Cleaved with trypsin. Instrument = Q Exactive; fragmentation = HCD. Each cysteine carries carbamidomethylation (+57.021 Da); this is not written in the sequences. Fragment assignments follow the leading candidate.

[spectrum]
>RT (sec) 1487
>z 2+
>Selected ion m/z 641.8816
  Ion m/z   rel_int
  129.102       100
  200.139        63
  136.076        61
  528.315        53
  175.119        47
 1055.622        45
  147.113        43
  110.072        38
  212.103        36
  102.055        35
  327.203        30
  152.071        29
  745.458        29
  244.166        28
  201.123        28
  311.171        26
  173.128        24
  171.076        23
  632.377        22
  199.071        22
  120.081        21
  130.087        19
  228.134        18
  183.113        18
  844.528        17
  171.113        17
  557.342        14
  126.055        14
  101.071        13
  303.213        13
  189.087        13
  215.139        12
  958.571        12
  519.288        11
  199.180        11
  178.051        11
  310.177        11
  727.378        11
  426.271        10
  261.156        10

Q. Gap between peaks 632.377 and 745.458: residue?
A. gap=113.081; residue=leucine or isoleucine (L/I); residue mass=113.084

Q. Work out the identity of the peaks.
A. {"200.14": "a2", "528.32": "y9^2+", "175.12": "y1", "1055.62": "y9", "102.06": "E immonium", "327.20": "int. NVI", "745.46": "y6", "311.17": "int. PNV", "632.38": "y5", "228.13": "b2", "844.53": "y7", "303.21": "y2", "958.57": "y8", "519.29": "y4"}

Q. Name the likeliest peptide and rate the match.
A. NLPNVIISEKR (very strong)

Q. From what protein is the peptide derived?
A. U3 small nucleolar RNA-associated protein 14 homolog A (Utp14a, Q640M1), residues 660 to 670; it is shared, with other genes numbering 1.

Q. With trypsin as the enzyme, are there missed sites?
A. Yes: after K10 (1 in all).

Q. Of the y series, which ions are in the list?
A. y1, y2, y4, y5, y6, y7, y8 and y9.

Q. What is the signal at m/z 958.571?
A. The signal at m/z 958.571 is annotated y8: the last 8 residues (NVIISEKR), charge 1+.